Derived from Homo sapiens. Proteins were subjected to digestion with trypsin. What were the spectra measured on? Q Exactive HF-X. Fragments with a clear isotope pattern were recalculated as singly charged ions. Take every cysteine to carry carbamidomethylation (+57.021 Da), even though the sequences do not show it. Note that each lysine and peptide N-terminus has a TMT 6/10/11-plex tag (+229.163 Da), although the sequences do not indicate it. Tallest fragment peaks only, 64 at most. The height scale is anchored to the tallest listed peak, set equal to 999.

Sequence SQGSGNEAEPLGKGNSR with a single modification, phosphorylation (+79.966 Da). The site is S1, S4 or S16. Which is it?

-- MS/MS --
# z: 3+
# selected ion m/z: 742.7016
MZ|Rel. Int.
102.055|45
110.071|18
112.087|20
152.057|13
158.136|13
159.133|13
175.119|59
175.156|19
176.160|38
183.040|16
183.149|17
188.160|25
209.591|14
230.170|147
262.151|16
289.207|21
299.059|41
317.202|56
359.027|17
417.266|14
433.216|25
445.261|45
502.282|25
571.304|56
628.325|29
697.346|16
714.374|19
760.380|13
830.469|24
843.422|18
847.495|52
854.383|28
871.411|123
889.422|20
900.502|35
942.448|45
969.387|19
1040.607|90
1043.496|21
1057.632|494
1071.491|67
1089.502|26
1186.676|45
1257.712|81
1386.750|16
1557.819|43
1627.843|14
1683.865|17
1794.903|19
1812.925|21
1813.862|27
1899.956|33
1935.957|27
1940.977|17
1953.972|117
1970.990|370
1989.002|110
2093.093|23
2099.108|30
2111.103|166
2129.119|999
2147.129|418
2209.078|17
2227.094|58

The modified site is S4, giving SQGS[Phospho]GNEAEPLGKGNSR. The assignment to S4 agrees with b1 at 317.202, b2 at 445.261 and b3 at 502.282, while the assignment to S1 does not. Supporting ion data: y6 at 847.495, y8 at 1057.632 and y10 at 1257.712. Fit: S4, not S16.

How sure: 99%
Assignments: y1 +R at 175.12 | y2 +S at 262.15 | y4 +GN at 433.22 | y6 +GK at 847.50 | y8 +PL at 1057.63 | y9 +E at 1186.68 | y10 +A at 1257.71 | y11 +E at 1386.75 | y13 +GN at 1557.82 | b1 +S at 317.20 | b2 +Q at 445.26 | b3 +G at 502.28 | b7 at 969.39 | y6-NH3 at 830.47 | y8-NH3 at 1040.61 | y15-H3PO4 at 1683.87 | b4-H3PO4 at 571.30 | b5-H3PO4 at 628.33 | b7-H3PO4 at 871.41 | b8-H3PO4 at 942.45 | b9-H3PO4 at 1071.49 | a1 at 289.21 | a2 at 417.27 | immonium E at 102.06 | immonium R-NH3 at 112.09 | tag ion at 230.17